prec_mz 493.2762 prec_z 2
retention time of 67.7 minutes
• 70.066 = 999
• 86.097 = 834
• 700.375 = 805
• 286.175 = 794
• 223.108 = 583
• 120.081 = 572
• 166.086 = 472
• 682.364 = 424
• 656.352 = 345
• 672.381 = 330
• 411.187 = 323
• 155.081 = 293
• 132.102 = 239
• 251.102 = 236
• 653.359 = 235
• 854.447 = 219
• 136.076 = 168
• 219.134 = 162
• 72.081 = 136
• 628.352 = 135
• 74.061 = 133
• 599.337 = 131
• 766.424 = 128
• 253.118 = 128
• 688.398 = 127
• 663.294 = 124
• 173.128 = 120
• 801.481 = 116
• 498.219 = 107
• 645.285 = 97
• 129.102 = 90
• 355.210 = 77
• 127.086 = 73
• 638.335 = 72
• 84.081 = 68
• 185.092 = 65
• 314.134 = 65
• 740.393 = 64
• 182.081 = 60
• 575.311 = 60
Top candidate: TPRPFTPGL
Certainty: 95%
Modified residues: none
Formula: C46H72N12O12
Explained intensity: 58%
Cleavages seen: 4 of 8
Protein match: Putative uncharacterized protein URB1-AS1 (URB1-AS1, Q96HZ7)
Location: 38-46
Protein's organism: Homo sapiens
Order taken from the database: T1-R3, P4-F5, P7-G8
Peak labels: immonium P at 70.066, a1 at 74.061, immonium L/I at 86.097, immonium F at 120.081, PG-CO internal at 127.086, y1 at 132.102, PG internal at 155.081, y3 at 286.175, b3 at 355.210, b5 at 599.337, a6 at 672.381, b6-H2O at 682.364, b6 at 700.375, b8 at 854.447

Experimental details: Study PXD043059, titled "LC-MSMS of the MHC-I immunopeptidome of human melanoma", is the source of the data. Sample: Homo sapiens. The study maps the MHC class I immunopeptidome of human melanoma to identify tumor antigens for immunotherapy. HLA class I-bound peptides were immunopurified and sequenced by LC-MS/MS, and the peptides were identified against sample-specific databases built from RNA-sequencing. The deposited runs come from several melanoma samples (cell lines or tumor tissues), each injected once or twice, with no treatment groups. Conditions of this sample: extract: MHC class I immunoprecipitated peptides. Digestion enzyme: none used. Instrument of acquisition: orbitrap.